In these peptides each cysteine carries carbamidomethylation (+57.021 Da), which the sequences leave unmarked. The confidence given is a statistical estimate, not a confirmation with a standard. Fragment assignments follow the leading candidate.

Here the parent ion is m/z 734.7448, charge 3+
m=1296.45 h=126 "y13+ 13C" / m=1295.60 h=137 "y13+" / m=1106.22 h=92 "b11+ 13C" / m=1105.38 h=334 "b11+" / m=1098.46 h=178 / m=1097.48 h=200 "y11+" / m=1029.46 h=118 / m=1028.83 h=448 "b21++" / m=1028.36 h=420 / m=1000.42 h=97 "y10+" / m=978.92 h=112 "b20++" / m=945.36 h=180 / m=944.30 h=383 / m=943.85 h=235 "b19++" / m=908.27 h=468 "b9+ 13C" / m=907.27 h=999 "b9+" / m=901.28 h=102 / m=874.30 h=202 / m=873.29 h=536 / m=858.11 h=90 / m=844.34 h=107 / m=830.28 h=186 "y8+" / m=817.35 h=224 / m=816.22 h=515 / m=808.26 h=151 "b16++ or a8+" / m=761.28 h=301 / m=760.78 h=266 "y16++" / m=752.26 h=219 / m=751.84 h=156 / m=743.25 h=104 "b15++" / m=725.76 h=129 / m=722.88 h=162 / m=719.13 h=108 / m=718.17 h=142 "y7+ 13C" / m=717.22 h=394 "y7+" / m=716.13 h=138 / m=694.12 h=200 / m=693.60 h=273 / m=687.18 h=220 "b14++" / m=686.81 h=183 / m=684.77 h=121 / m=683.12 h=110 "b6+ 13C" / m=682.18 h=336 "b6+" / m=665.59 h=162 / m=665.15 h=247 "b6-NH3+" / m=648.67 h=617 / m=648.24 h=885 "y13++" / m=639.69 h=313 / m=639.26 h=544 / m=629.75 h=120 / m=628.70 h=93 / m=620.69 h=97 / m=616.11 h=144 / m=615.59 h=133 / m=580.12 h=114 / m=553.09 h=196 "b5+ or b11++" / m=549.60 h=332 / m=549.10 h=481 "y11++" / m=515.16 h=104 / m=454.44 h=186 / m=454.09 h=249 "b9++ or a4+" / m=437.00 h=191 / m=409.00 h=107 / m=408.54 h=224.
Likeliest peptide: RLPDAEPGAPTPAVLETVAAVK 99%
Modified residues: none | Formula: C98H164N26O31 | Calculated monoisotopic mass: 2201.2056 Da | Precursor error: +3.2 ppm | Bond coverage: 9 of 21 | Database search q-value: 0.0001 | Measured neutral mass: 2201.213 Da

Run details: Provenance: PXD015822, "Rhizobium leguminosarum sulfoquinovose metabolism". organism=Rhizobium cf. leguminosarum. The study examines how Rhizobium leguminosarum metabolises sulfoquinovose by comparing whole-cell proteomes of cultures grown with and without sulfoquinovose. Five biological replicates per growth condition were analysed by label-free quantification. The sample: material: whole cell lysate; treatment: sulfoquinovose. Enzymatic digestion was performed using trypsin. Mass spectrometer LTQ Orbitrap Elite, fragmentation CID. Fragments were measured at unit resolution, so match them within 0.5 m/z.